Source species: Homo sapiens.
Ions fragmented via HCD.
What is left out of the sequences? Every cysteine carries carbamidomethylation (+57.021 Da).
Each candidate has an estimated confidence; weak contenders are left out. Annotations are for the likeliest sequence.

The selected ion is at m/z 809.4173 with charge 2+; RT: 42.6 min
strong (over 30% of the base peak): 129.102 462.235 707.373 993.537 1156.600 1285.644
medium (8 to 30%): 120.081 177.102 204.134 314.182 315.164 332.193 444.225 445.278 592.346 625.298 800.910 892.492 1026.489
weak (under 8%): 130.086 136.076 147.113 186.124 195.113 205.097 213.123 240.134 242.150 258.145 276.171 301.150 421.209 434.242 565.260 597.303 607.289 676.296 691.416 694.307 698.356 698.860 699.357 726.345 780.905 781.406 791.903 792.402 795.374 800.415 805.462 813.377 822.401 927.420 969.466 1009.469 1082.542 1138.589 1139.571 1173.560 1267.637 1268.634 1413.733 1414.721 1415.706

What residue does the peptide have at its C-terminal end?
Residue: lysine (K).

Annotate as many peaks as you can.
147.113: y1; 204.134: y2; 332.193: y3; 445.278: y4; 592.346: y5; 691.416: y6; 805.462: y7; 892.492: y8; 993.537: y9; 1156.600: y10; 1285.644: y11; 1413.733: y12; 707.373: y12^2; 780.905: y13^2; 205.097: b2; 462.235: b4; 625.298: b5; 726.345: b6; 813.377: b7; 927.420: b8; 1026.489: b9; 1173.560: b10; 129.102: y1-H2O; 130.086: y1-NH3; 186.124: y2-H2O; 314.182: y3-H2O; 315.164: y3-NH3; 1138.589: y10-H2O; 1139.571: y10-NH3; 1267.637: y11-H2O; 444.225: b4-H2O; 607.289: b5-H2O; 795.374: b7-H2O; 1009.469: b9-NH3; 1268.634: b11-H2O; 177.102: a2; 434.242: a4; 597.303: a5; 800.415: parent-H2O^2; 800.910: parent-NH3^2; 240.134: int(KE-H2O); 242.150: int(LQ); 258.145: int(KE); 276.171: int(FK); 301.150: int(SNV); 421.209: int(KEY); 120.081: imm F; 136.076: imm Y; 781.406: y13^2 iso1

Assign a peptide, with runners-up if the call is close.
* GFKEYTSNVFLQGK	99%

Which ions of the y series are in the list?
y1, y2, y3, y4, y5, y6, y7, y8, y9, y10, y11, y12 and y13.

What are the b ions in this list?
b2, b4, b5, b6, b7, b8, b9 and b10.